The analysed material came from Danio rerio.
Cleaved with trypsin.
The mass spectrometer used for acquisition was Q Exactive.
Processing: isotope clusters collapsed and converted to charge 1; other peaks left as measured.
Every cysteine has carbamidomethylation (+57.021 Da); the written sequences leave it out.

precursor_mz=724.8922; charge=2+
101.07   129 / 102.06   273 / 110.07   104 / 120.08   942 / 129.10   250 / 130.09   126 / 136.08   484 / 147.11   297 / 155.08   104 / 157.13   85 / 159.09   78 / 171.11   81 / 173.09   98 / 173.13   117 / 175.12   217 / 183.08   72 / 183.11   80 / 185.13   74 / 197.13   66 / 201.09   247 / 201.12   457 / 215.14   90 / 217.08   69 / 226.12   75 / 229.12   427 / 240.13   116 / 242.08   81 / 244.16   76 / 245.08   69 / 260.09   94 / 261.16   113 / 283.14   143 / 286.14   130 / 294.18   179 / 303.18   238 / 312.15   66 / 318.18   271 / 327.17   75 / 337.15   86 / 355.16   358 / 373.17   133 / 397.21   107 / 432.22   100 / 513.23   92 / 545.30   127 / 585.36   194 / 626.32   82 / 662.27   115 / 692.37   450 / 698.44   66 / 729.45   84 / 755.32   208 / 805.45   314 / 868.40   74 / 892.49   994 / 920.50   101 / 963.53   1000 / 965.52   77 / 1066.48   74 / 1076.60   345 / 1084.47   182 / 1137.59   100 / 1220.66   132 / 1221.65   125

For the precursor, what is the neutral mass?
Mass (neutral) 1447.770 Da, computed as (m/z − 1.00728) × 2.

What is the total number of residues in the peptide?
Residue count: 13.

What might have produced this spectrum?
LDGSLASLFLEQR (99%)

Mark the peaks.
963.53 (y8) | 892.49 (y7) | 120.08 (immonium F) | 201.12 (a2) | 692.37 (y5) | 229.12 (b2) | 355.16 (b4-H2O) | 1076.60 (y9) | 805.45 (y6) | 102.06 (immonium E) | 303.18 (y2) | 175.12 (y1) | 373.17 (b4) | 1220.66 (y11) | 286.14 (b3) | 101.07 (immonium Q) | 545.30 (y4) | 261.16 (internal LF) | 432.22 (y3) | 260.09 (internal DGS) | 157.13 (internal LA-CO) | 626.32 (b7-H2O) | 242.08 (internal DGS-H2O) | 185.13 (internal LA)

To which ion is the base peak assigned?
m/z 963.53 is labelled y8, which refers to the last 8 residues (ASLFLEQR), charge 1+.

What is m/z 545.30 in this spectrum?
mz=545.30; ion=y4; description=the last 4 residues (LEQR), charge 1+